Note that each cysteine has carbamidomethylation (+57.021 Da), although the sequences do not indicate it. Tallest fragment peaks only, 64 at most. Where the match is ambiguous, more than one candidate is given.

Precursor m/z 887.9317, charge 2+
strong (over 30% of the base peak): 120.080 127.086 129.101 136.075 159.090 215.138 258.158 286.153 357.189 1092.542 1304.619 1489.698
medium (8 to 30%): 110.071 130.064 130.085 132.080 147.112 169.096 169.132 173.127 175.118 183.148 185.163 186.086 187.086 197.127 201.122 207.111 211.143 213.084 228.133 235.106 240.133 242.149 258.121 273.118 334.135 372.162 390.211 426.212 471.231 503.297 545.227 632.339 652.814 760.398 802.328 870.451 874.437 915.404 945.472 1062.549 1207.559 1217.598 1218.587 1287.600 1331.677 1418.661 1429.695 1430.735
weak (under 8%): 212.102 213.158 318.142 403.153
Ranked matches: {"VWANPDFANQELGWK": "firm, 99%"}
Modifications: none; Monoisotopic mass: 1773.8475 Da; Mass error: +0.8 ppm; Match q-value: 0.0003; Residues whose order the peaks leave open: V1-W2, G13-W14
Labelled peaks:
- 1304.619: y11
- 286.153: b2
- 129.101: y1-H2O
- 258.158: a2
- 159.090: immonium W
- 120.080: immonium F
- 1489.698: y13
- 1092.542: y9
- 357.189: b3
- 945.472: y8
- 390.211: y3
- 874.437: y7
- 147.112: y1
- 652.814: y11^2+
- 1418.661: y12
- 1207.559: y10
- 503.297: y4
- 213.084: internal PD
- 372.162: internal WAN
- 186.086: internal AN
- 1287.600: y11-NH3
- 258.121: internal WA
- 760.398: y6
- 632.339: y5
- 471.231: b4
- 334.135: internal DFA
- 130.085: y1-NH3
- 212.102: internal NP

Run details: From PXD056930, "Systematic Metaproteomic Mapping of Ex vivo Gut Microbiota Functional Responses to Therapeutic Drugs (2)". Sample conditions: organism: human gut metagenome; material: feces (ex vivo cultured gut microbiota). Proteins were proteolysed with trypsin. Spectra were acquired by HCD fragmentation; the instrument was Orbitrap Exploris 480.